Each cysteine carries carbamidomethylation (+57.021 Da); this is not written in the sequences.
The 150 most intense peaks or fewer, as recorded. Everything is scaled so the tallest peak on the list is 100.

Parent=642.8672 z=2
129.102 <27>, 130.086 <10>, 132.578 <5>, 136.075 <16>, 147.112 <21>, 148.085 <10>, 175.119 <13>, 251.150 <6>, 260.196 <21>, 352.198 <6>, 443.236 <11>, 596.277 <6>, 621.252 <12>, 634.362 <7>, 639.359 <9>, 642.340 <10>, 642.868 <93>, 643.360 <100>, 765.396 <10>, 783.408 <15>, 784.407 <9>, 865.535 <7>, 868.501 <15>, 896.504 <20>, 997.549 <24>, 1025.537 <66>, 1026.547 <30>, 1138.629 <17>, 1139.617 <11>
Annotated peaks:
m/z 147.11: y1
m/z 260.20: y2
m/z 443.24: b4
m/z 639.36: b6
m/z 783.41: b8
m/z 896.50: b9
m/z 1025.54: b10
m/z 1138.63: b11
m/z 129.10: y1-H2O
m/z 130.09: y1-NH3
m/z 765.40: b8-H2O
m/z 868.50: a9
m/z 997.55: a10
m/z 634.36: precursor-NH3++
m/z 642.87: precursor++
m/z 784.41: b8 isotope
m/z 1026.55: b10 isotope
Likeliest peptide: RGTQPVGSLELK
ID confidence: 0.99
Other contenders: none in contention
Elemental formula: C55H97N17O18
Calculated monoisotopic mass: 1283.7197 Da
Precursor error: +0.1 ppm
Cleavages seen: 6 of 11
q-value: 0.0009
From protein: Transcription termination factor 2 (TTF2, Q9UNY4)
Position in protein: 498-509
Taxon: Homo sapiens
Residues the ladder does not order: R1-Q4, P5-V6, G7-S8

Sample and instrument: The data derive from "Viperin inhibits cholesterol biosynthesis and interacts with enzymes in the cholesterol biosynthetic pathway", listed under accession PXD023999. Sample species: Homo sapiens. Sample details: strain: HEK293T; material: cells; genotype: 3x-FLAG-viperin overexpression; treatment: anti-FLAG pull-down; extract: anti-FLAG immunoprecipitation. Digested with trypsin. Spectra were acquired by HCD fragmentation; the instrument was Orbitrap Fusion.